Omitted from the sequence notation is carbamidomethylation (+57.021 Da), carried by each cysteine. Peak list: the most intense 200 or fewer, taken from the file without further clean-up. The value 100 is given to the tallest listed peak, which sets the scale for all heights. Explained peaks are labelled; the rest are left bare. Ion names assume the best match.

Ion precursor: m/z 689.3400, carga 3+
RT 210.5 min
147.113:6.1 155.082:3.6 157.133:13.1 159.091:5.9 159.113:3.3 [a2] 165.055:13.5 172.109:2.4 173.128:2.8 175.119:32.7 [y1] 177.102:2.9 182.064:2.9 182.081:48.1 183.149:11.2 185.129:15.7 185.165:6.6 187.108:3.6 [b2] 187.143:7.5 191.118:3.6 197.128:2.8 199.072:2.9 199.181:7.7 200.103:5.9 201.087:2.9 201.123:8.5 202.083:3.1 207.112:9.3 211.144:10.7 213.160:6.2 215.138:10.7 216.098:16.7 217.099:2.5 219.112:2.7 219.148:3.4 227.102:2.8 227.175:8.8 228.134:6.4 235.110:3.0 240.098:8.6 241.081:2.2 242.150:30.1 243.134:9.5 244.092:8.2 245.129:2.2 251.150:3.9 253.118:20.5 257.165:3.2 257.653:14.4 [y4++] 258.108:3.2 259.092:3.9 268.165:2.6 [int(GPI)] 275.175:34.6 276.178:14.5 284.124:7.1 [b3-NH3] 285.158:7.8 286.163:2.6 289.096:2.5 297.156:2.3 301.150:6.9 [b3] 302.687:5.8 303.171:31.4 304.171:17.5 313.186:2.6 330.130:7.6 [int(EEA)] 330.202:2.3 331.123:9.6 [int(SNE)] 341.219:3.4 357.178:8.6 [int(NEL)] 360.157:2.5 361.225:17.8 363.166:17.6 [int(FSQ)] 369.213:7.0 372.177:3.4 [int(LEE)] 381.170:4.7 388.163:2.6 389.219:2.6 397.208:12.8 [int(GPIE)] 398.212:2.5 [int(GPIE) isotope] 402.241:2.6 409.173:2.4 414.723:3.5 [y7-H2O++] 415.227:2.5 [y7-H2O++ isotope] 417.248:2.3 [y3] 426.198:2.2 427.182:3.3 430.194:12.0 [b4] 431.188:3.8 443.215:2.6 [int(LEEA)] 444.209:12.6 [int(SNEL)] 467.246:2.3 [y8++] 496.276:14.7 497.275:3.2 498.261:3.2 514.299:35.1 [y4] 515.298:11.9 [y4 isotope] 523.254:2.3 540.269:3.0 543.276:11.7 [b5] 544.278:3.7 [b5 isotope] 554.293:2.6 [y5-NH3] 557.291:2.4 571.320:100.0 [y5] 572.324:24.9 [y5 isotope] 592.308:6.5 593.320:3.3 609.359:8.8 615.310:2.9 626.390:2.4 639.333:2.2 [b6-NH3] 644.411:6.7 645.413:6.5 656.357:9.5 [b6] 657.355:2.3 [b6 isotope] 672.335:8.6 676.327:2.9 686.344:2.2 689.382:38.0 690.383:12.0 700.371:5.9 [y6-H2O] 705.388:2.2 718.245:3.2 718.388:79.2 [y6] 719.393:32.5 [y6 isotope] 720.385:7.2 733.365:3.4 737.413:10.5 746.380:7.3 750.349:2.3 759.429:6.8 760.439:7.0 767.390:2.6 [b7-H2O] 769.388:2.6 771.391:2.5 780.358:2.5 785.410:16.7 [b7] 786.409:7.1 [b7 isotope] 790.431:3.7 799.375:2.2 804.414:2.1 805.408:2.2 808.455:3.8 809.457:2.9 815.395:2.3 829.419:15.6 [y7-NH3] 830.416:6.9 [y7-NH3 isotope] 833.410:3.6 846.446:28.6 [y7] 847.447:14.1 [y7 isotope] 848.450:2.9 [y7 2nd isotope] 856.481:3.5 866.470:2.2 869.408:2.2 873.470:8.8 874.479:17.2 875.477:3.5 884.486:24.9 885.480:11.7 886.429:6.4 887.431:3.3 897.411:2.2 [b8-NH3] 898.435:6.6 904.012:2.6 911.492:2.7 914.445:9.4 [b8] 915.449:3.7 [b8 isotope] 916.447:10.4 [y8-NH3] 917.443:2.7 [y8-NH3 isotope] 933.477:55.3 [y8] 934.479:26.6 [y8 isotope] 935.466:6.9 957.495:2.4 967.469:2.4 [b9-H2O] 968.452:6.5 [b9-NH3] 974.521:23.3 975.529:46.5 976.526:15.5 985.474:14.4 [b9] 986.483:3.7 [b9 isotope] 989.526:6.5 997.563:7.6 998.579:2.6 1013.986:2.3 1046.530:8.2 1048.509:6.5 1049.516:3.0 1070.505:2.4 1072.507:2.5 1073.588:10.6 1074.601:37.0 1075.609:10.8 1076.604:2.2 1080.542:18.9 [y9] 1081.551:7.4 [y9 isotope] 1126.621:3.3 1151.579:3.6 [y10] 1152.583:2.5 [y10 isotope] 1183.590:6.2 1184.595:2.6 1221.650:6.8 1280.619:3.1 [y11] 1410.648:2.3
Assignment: VSNELLEEAFSQFGPIER with an M+1 precursor - 0.90
Formula: C92H141N23O31; Calculated monoisotopic mass: 2064.0164 Da; Cleavages seen: 15 of 17; Precursor neutral mass: 2064.998 Da (M+1 peak); Order not fixed by the main ion series: V1-S2, I16-E17

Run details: The biological material was derived from Homo sapiens. Experimental condition: strain: OVISE; material: cultured cells; genotype: ARID1A mutant with tet-inducible wild-type ARID1A; treatment: vehicle (DMSO); time: 96 h; medium: RPMI 1640 with 10% fetal calf serum. Frag. method: HCD.